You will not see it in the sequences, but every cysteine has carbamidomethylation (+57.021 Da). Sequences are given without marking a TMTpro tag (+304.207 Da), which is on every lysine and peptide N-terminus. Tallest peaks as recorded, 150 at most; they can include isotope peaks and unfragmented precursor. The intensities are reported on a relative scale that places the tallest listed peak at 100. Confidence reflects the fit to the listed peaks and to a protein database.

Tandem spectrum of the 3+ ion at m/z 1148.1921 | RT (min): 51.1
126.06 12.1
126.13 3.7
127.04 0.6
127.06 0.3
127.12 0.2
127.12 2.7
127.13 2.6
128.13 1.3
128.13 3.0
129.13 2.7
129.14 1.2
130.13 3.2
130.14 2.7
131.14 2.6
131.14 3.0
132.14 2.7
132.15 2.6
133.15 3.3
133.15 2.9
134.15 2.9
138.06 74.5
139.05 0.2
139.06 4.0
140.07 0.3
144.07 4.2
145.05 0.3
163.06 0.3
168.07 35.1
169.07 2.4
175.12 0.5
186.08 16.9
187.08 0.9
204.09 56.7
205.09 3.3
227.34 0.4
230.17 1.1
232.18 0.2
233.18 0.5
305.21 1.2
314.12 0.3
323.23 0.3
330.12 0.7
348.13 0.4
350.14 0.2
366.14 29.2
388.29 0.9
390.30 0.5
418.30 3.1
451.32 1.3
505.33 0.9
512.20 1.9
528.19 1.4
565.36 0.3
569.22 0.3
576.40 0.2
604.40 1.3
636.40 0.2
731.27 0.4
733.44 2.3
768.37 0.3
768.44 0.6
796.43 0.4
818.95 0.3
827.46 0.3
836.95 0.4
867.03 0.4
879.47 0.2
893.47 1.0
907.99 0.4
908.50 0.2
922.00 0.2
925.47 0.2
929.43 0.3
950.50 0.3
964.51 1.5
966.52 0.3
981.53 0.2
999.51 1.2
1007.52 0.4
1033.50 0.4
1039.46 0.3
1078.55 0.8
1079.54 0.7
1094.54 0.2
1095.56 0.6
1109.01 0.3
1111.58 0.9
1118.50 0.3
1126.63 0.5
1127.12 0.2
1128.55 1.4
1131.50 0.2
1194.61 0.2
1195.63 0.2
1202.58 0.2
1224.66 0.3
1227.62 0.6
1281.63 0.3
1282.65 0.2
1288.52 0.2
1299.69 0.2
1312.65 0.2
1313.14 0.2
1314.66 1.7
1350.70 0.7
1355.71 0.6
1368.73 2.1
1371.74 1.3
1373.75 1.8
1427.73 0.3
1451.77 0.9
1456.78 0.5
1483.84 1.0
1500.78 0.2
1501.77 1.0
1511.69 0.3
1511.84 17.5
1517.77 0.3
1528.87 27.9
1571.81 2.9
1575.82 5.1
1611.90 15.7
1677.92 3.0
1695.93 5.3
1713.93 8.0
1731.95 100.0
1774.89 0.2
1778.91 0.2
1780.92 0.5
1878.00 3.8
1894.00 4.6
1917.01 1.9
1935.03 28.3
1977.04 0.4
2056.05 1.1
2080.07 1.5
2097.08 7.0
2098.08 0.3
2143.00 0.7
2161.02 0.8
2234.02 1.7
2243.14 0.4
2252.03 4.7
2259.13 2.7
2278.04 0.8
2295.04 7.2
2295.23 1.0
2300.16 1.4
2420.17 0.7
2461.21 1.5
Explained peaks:
451.32 → y1
418.30 → b1
604.40 → b3
733.44 → b4
893.47 → b5
964.51 → b6
138.06 → oxonium HexNAc fragment
144.07 → oxonium HexNAc fragment
168.07 → oxonium HexNAc-2H2O
186.08 → oxonium HexNAc-H2O
204.09 → oxonium HexNAc
366.14 → oxonium HexHexNAc
528.19 → oxonium Hex2HexNAc
1528.87 → Y0
1731.95 → Y1
1935.03 → Y2
2097.08 → Y3
2259.13 → Y4
305.21 → intact tag
126.13 → reporter
127.12 → reporter
127.12 → reporter
127.13 → reporter
128.13 → reporter
128.13 → reporter
129.13 → reporter
129.14 → reporter
130.13 → reporter
130.14 → reporter
131.14 → reporter
131.14 → reporter
132.14 → reporter
132.15 → reporter
133.15 → reporter
133.15 → reporter
134.15 → reporter
139.06 → oxonium HexNAc fragment M+1
169.07 → oxonium HexNAc-2H2O M+1
187.08 → oxonium HexNAc-H2O M+1
205.09 → oxonium HexNAc M+1
2098.08 → Y3 M+1
Interpretation: LSVECANK with an N-glycan of about 1914 Da, composition not settled
Match confidence: 90%
Precursor neutral mass: 3441.554 Da

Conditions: The biological material was derived from Rattus norvegicus. The sample: material: hippocampus; time: young adult (8 weeks old at start); tmt mix: ethanol gavage and water gavage rats; fraction: 3. Digestion protease: trypsin. Mass spectrometer: Q Exactive HF.